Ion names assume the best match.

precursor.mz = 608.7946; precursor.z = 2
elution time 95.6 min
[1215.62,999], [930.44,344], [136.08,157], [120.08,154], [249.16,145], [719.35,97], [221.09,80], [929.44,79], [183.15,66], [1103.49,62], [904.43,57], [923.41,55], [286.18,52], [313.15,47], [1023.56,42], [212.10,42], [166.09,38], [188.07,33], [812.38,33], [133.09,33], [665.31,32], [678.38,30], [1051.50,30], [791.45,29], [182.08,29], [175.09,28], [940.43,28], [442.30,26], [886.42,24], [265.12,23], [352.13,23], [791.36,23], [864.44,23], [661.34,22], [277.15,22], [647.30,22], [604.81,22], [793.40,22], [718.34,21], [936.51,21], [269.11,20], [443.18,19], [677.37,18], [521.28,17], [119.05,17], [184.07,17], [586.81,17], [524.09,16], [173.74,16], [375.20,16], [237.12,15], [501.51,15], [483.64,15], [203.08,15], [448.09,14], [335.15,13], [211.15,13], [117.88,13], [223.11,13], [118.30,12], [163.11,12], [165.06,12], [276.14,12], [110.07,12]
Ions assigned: 110.07 [immonium H], 120.08 [immonium F], 136.08 [immonium Y], 166.09 [y1], 249.16 [a2], 277.15 [b2], 313.15 [y2], 647.30 [y5-H2O], 665.31 [y5], 812.38 [y6], 886.42 [b7-H2O], 904.43 [b7], 923.41 [y7-NH3], 940.43 [y7], 1051.50 [b8], 1103.49 [y8]
Ranking:
1. IYQFHSQFF [0.99]
Calculated mass: 1215.5713 Da | Matched intensity: 26% | Bond coverage: 6 of 8 | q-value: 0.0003 | Species: Homo sapiens

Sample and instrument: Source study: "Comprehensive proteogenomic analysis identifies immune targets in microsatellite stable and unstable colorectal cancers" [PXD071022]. The analysed material came from Homo sapiens. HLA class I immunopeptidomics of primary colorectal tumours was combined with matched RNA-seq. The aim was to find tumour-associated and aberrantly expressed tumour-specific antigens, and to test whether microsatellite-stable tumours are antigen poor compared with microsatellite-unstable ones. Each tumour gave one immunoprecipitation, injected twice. Sample details: material: primary tumor tissue (colon); clinical group: colorectal adenocarcinoma; extract: HLA class I peptides (W6/32 immunoprecipitation). Take into account that no protease digestion was applied to these peptides. Spectra were acquired on Orbitrap Ascend.